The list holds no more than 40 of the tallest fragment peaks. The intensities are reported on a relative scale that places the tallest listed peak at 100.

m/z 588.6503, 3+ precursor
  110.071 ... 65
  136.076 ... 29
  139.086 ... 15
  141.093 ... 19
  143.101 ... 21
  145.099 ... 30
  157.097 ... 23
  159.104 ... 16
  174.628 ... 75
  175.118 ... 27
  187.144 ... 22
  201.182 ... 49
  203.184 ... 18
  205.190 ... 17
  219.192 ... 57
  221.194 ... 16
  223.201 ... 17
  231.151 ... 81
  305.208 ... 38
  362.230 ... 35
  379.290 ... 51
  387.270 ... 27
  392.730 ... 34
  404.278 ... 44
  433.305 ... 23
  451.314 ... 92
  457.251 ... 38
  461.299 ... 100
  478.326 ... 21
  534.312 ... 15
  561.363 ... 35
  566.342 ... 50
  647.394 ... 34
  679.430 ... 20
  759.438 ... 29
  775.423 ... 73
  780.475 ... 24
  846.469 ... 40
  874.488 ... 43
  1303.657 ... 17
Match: (+304.21)-RPSDSASGISDVLR 0.70
Precursor neutral mass: 1762.929 Da
Peak identities:
  110.071 ... 65 <none>
  136.076 ... 29 <none>
  139.086 ... 15 <none>
  141.093 ... 19 <none>
  143.101 ... 21 <none>
  145.099 ... 30 <none>
  157.097 ... 23 <none>
  159.104 ... 16 <none>
  174.628 ... 75 <none>
  175.118 ... 27 <y1>
  187.144 ... 22 <none>
  201.182 ... 49 <none>
  203.184 ... 18 <none>
  205.190 ... 17 <none>
  219.192 ... 57 <none>
  221.194 ... 16 <none>
  223.201 ... 17 <none>
  231.151 ... 81 <none>
  305.208 ... 38 <none>
  362.230 ... 35 <none>
  379.290 ... 51 <none>
  387.270 ... 27 <y3>
  392.730 ... 34 <none>
  404.278 ... 44 <none>
  433.305 ... 23 <none>
  451.314 ... 92 <none>
  457.251 ... 38 <none>
  461.299 ... 100 <none>
  478.326 ... 21 <none>
  534.312 ... 15 <none>
  561.363 ... 35 <none>
  566.342 ... 50 <none>
  647.394 ... 34 <none>
  679.430 ... 20 <none>
  759.438 ... 29 <y7>
  775.423 ... 73 <none>
  780.475 ... 24 <none>
  846.469 ... 40 <y8>
  874.488 ... 43 <none>
  1303.657 ... 17 <y13>

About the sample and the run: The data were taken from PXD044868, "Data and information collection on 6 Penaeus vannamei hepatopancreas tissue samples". Species sampled: Penaeus vannamei. Sample details: material: hepatopancreas; treatment: white spot syndrome virus infection; time: 12 h post infection. Proteins were digested with trypsin. For these measurements the instrument was Q Exactive HF.